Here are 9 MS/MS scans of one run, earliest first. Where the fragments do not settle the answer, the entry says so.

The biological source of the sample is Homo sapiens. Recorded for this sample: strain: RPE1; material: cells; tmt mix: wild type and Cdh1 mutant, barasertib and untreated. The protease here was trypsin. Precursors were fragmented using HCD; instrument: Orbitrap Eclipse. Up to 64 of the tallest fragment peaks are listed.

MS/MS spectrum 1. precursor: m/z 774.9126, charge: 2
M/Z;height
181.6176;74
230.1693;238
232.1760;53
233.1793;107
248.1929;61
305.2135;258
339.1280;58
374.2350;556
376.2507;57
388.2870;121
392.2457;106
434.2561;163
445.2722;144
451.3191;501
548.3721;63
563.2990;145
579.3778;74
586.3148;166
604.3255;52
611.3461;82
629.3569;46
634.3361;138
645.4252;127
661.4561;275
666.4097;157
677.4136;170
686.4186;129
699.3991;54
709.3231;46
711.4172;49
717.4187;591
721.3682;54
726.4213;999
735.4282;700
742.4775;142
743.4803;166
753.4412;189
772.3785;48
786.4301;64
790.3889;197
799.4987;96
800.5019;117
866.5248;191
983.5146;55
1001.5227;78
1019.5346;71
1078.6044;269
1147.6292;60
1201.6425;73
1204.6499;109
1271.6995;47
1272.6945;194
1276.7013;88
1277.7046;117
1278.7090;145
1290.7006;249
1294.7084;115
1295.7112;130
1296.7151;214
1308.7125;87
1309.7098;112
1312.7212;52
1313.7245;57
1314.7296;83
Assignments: {"y1": 451.32, "y3": 661.46, "b1": 434.26, "b2": 563.30, "b3": 634.34, "b4": 721.37, "b5-98": 790.39, "intact tag": 305.21}
Proposed peptide: [TMTpro]-EEASS[Phospho]PLK[TMTpro] - fairly high
Calculated mass: 1547.8093 Da
Precursor mass error: +0.8 ppm

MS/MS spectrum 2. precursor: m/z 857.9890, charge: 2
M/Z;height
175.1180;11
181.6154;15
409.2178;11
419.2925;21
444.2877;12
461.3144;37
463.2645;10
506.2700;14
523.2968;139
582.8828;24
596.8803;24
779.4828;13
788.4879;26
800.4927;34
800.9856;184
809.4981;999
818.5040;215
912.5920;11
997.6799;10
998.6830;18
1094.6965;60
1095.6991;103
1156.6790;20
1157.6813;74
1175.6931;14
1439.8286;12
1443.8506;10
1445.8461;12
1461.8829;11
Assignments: {"y1": 175.12, "y5": 523.30, "b1": 461.31, "b5": 912.59, "y4-17": 409.22, "y5-17": 506.27, "y11-98": 1156.68, "b7-98": 1094.70}
Proposed peptide: [TMTpro]-RPILQLS[Phospho]PPGPR - fairly high
Calculated mass: 1713.9616 Da
Precursor mass error: +1.1 ppm

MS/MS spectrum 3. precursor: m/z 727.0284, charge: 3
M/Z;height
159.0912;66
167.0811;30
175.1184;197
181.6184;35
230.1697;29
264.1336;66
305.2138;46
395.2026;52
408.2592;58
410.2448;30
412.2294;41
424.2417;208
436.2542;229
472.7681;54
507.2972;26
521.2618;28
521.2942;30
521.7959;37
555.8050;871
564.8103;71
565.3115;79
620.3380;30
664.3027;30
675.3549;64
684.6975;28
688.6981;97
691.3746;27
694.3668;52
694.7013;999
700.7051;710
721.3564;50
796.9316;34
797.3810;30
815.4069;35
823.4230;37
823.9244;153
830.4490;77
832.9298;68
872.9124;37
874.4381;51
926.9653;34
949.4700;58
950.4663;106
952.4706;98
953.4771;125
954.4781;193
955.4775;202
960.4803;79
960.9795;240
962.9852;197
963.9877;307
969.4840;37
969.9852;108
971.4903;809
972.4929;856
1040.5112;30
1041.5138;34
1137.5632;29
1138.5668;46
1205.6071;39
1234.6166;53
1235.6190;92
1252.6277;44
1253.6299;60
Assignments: {"y1": 175.12, "y5": 664.30, "y7": 874.44, "y8": 971.49, "b1": 436.25, "b3": 620.34, "b4": 691.37, "b5^2+": 424.24, "b6^2+": 472.77, "b7^2+": 521.29, "y8-18": 953.48, "y9-98": 1040.51, "y10-98": 1137.56, "y11-98": 1234.62, "y15-98^2+": 823.42, "b5-17": 830.45, "b8-98^2+": 555.81, "a1": 408.26, "precursor-98^3+": 694.37, "precursor-17^3+": 721.36, "int. PSAR": 412.23, "imm(W)": 159.09, "intact tag": 305.21, "b7^2+ isotope": 521.80, "y8 isotope": 972.49, "y9-98 isotope": 1041.51}
Proposed peptide: [TMTpro]-MPSARPPS[Phospho]PPLSSWER - high
Calculated mass: 2178.0618 Da
Precursor mass error: +0.7 ppm

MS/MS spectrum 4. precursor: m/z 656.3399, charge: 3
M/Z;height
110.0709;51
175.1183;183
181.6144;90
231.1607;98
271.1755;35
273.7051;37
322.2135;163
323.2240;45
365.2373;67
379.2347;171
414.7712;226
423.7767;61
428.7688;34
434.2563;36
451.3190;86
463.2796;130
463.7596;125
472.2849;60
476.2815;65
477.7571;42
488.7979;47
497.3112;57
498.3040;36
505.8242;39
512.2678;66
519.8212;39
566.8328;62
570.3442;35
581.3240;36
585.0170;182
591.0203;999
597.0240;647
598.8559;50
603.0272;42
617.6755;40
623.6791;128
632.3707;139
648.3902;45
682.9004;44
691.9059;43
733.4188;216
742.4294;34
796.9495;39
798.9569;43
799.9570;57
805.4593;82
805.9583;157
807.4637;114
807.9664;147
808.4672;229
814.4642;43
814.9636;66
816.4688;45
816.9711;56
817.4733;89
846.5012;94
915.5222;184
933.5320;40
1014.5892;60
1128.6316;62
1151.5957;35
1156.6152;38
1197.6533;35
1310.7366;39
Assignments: {"y1": 175.12, "y4": 476.28, "y6": 632.37, "y7": 733.42, "y8": 846.50, "b1^2+": 231.16, "b5^2+": 477.76, "y2-17": 271.18, "y9-98": 915.52, "y10-98": 1014.59, "y11-98": 1128.63, "b3-98^2+": 322.21, "b4-98^2+": 379.23, "b5-98^2+": 428.77, "b6-98^2+": 512.27, "precursor-98^3+": 623.68}
Proposed peptide: [TMTpro]-RLS[Phospho]NVS[Phospho]LTGVSTIR - high
Calculated mass: 1965.9974 Da
Precursor mass error: +0.2 ppm

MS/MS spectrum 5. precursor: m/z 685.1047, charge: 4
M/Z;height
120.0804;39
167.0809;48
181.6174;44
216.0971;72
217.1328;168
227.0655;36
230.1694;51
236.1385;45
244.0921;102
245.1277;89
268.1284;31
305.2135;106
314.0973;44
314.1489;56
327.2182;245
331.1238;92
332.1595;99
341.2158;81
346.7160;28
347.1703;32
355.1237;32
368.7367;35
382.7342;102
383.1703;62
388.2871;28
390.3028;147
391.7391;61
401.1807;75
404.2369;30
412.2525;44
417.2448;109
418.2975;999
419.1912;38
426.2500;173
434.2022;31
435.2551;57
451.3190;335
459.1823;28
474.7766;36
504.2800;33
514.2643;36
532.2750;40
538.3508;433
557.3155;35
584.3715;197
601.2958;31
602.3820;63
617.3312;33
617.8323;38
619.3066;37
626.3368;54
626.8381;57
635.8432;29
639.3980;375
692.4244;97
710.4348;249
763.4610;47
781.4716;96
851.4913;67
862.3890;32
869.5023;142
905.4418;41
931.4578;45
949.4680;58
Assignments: {"y1": 451.32, "y2": 538.35, "y3": 639.40, "y4": 710.43, "y5": 781.47, "b1": 418.30, "y4-18": 692.42, "y4-18^2+": 346.72, "y5-18": 763.46, "b3-98": 584.37, "b6-98": 869.50, "b6-18": 949.47, "a1": 390.30, "int. SQ": 216.10, "int. PF-28": 217.13, "int. QD": 244.09, "int. PF": 245.13, "int. SPF-18": 314.15, "int. SQD": 331.12, "int. SPF": 332.16, "int. SPFS": 419.19, "int. SQDQ": 459.18, "int. PFSSL": 532.28, "int. PFSSLS": 619.31, "imm(F)": 120.08, "intact tag": 305.21}
Proposed peptide: [TMTpro]-LPS[Phospho]PTSPFSSLSQDQAATSK[TMTpro] - medium or [TMTpro]-LPSPT[Phospho]SPFSSLSQDQAATSK[TMTpro] - very low or [TMTpro]-LPSPTS[Phospho]PFSSLSQDQAATSK[TMTpro] - very low
These differ only in where the modification sits.

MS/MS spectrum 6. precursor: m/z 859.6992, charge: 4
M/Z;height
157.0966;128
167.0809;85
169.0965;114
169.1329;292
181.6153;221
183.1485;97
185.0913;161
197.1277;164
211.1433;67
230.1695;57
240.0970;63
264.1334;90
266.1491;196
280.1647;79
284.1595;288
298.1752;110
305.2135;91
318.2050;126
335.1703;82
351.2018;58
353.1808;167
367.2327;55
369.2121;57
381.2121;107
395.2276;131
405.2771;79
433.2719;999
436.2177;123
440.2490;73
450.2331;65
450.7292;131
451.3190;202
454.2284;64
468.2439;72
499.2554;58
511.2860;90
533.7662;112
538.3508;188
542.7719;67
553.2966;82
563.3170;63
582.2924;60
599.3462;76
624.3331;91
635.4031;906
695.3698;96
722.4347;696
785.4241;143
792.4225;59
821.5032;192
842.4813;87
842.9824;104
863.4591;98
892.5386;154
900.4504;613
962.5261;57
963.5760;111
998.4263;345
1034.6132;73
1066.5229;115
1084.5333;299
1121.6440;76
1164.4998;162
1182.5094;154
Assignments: {"y1": 451.32, "y2": 538.35, "y3": 635.40, "y3^2+": 318.21, "y4": 722.43, "y5": 821.50, "y6": 892.54, "y7": 963.58, "y8": 1034.61, "y9": 1121.64, "y15^2+": 842.48, "b1": 433.27, "b5": 998.43, "b7": 1182.51, "b3-98": 599.35, "b4-98": 785.42, "b5-98": 900.45, "b7-98": 1084.53, "b7-18": 1164.50, "a1": 405.28, "int. PS-28": 157.10, "int. PS-18": 167.08, "int. PA": 169.10, "int. PV-28": 169.13, "int. PL-28": 183.15, "int. PS": 185.09, "int. PV": 197.13, "int. PL": 211.14, "int. PAP": 266.15, "int. TVP-18": 280.16, "int. SPV": 284.16, "int. TVP": 298.18, "int. PAPS": 353.18, "int. TVPA": 369.21, "int. PSPV": 381.21, "int. PSPL": 395.23, "int. PLSAA": 440.25, "int. PAPSP": 450.23, "int. PSPVS": 468.24, "int. PLSAAA": 511.29, "int. PSPLSA": 553.30, "int. PAPSPL": 563.32, "intact tag": 305.21, "y15^2+ isotope": 842.98}
Proposed peptide: [TMTpro]-QPS[Phospho]WDPSPVSSTVPAPSPLSAAAVSPSK[TMTpro] - high
Calculated mass: 3434.7620 Da
Precursor mass error: +1.7 ppm

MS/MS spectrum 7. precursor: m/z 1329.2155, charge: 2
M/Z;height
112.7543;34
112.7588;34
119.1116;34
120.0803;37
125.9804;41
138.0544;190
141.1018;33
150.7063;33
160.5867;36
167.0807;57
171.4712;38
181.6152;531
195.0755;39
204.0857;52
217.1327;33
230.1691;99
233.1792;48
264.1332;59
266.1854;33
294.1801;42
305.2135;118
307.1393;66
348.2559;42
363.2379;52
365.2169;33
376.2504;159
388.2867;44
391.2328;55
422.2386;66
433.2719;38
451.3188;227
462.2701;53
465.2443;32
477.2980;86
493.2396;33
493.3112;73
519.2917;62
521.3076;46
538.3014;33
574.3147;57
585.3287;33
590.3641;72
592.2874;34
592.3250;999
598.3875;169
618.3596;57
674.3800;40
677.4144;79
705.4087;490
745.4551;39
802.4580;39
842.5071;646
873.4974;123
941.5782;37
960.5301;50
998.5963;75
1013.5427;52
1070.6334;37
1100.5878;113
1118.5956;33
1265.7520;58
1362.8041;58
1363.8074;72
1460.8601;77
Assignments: {"y1": 451.32, "y2": 598.39, "y3": 745.46, "y4": 842.51, "y5": 941.58, "y6": 998.60, "y9": 1265.75, "y10": 1362.80, "b1": 376.25, "b2": 477.30, "b3": 592.33, "b4": 705.41, "b5": 802.46, "b6": 873.50, "b7": 960.53, "b3-18": 574.31, "b9-98": 1100.59, "a1": 348.26, "a4": 677.41, "int. PPV": 294.18, "int. PPVA": 365.22, "int. PPPV": 391.23, "int. PPVAG": 422.24, "int. PPPVA": 462.27, "int. PPPVAG": 519.29, "int. PPVAGV": 521.31, "imm(F)": 120.08, "intact tag": 305.21, "y10 isotope": 1363.81}
Proposed peptide: [TMTpro]-ATDIPASAS[Phospho]PPPVAGVPFFK[TMTpro] - high
Calculated mass: 2656.4163 Da
Precursor mass error: +0.1 ppm

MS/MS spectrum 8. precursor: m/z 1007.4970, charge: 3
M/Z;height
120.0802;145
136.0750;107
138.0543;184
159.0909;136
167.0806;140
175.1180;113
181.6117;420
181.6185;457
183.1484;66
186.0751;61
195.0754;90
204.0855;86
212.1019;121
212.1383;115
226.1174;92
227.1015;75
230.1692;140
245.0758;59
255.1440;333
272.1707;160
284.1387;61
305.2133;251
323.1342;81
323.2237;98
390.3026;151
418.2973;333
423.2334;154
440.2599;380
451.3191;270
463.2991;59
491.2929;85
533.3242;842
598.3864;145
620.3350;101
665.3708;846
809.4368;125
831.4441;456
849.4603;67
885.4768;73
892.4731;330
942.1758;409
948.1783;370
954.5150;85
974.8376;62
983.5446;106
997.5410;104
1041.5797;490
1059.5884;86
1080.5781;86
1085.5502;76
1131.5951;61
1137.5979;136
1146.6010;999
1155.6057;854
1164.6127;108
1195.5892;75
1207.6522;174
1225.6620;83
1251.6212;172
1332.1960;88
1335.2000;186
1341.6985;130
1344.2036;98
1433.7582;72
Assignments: {"y1": 175.12, "y2": 272.17, "y4": 440.26, "y6": 665.37, "b1": 418.30, "b2": 533.32, "y2-17": 255.14, "y4-17": 423.23, "y8-98": 831.44, "y10-98": 1041.58, "y12-98": 1225.66, "y22-98^2+": 1195.59, "b5-98": 885.48, "b14-98^2+": 892.47, "b16-98^2+": 997.54, "a1": 390.30, "precursor-98^3+": 974.84, "int. PQ": 226.12, "int. PW": 284.14, "imm(F)": 120.08, "imm(W)": 159.09, "intact tag": 305.21}
Proposed peptide: [TMTpro]-IDPWS[Phospho]FVSAGPRPSPLPS[Phospho]PQPAPR - low or [TMTpro]-IDPWSFVSAGPRPS[Phospho]PLPS[Phospho]PQPAPR - very low
These differ only in where the modification sits.

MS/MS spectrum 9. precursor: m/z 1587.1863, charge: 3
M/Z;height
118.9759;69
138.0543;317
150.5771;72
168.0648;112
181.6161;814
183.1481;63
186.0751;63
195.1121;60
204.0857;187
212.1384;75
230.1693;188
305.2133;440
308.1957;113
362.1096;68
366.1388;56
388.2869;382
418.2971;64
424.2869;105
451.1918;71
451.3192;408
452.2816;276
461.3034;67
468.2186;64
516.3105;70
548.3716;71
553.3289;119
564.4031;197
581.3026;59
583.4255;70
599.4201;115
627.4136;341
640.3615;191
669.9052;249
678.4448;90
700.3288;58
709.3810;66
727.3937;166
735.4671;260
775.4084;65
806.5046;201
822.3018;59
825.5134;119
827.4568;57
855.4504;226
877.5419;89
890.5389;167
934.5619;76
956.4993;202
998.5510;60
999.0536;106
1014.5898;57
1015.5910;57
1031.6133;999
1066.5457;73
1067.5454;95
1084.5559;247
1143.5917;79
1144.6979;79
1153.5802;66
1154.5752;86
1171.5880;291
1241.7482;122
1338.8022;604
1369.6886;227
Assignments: {"y1": 451.32, "y2": 564.40, "y3": 678.44, "y4": 735.47, "y5": 806.50, "y6": 877.54, "y7": 934.56, "y8": 1031.61, "y8^2+": 516.31, "y9": 1144.70, "y10": 1241.75, "y11": 1338.80, "y11^2+": 669.91, "b1": 452.28, "b2": 553.33, "b3": 640.36, "b4": 727.39, "b5": 855.45, "b6": 956.50, "b7": 1084.56, "b8": 1171.59, "b10": 1369.69, "b13^2+": 998.55, "y8-17": 1014.59, "b4-18": 709.38, "b7-18": 1066.55, "b8-18": 1153.58, "a1": 424.29, "a5": 827.46, "a8": 1143.59, "int. PP": 195.11, "int. PPL": 308.20, "int. PPS[Phospho]": 362.11, "int. PGAAGN": 468.22, "int. PPK[TMTpro]": 627.41, "int. PTPPK[TMTpro]": 825.51, "intact tag": 305.21, "b13^2+ isotope": 999.05, "y8-17 isotope": 1015.59, "b7-18 isotope": 1067.55, "b8-18 isotope": 1154.58}
Proposed peptide: [TMTpro]-FTSSQTQSPTPPK[TMTpro]PPS[Phospho]PSFELGLSSFPPLPGAAGNLK[TMTpro] - low or [TMTpro]-FTSSQTQSPTPPK[TMTpro]PPSPSFELGLS[Phospho]SFPPLPGAAGNLK[TMTpro] - very low or [TMTpro]-FTSSQTQSPTPPK[TMTpro]PPSPS[Phospho]FELGLSSFPPLPGAAGNLK[TMTpro] - very low or [TMTpro]-FTSSQTQSPTPPK[TMTpro]PPSPSFELGLSS[Phospho]FPPLPGAAGNLK[TMTpro] - very low
These differ only in where the modification sits.